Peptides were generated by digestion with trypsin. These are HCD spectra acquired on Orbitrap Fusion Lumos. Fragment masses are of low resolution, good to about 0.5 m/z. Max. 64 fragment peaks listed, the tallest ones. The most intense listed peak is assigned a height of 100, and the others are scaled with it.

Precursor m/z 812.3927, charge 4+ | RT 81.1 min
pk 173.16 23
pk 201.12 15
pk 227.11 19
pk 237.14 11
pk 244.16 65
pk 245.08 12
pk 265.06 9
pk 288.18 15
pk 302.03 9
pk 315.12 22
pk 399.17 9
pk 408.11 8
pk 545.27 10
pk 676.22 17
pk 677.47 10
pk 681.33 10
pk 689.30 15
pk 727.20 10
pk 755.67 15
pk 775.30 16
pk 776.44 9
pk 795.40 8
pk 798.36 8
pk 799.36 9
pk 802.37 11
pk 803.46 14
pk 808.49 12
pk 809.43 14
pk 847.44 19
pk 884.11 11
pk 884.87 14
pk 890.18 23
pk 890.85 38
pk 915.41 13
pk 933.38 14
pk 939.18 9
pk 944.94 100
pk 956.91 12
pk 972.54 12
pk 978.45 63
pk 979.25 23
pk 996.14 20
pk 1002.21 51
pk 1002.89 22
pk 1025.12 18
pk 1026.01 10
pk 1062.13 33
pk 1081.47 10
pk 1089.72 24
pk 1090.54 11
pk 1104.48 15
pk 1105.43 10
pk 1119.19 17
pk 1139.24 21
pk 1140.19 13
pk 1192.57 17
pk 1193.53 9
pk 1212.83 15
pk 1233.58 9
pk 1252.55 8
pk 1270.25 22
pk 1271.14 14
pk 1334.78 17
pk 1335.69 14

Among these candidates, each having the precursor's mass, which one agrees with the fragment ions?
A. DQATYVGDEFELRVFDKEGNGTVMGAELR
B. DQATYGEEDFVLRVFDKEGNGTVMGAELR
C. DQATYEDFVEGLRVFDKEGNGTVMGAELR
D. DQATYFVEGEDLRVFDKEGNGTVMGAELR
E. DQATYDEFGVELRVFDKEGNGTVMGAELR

Final answer: C, DQATYEDFVEGLRVFDKEGNGTVMGAELR. b and y ions with a match: 20 for A, 19 for B, 24 for C, 20 for D and 21 for E.

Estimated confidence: near certain
Fragment matches:
* 227.11 = b2-NH3
* 244.16 = b2
* 288.18 = y2
* 315.12 = b3
* 399.17 = y3-H2O or b4-NH3
* 545.27 = y5
* 676.22 = y6
* 681.33 = y13(2+)
* 775.30 = y7
* 776.44 = y7 13C
* 890.18 = y24(3+)
* 915.41 = y9-H2O
* 933.38 = y9
* 944.94 = y25(3+)
* 978.45 = y26(3+)
* 1002.21 = y27(3+)
* 1025.12 = y19(2+) or b28(3+)
* 1089.72 = y20(2+)
* 1104.48 = y11
* 1105.43 = y11 13C
* 1139.24 = y21(2+)
* 1212.83 = y22(2+)
* 1233.58 = y12
* 1270.25 = y23(2+)
* 1334.78 = y24(2+)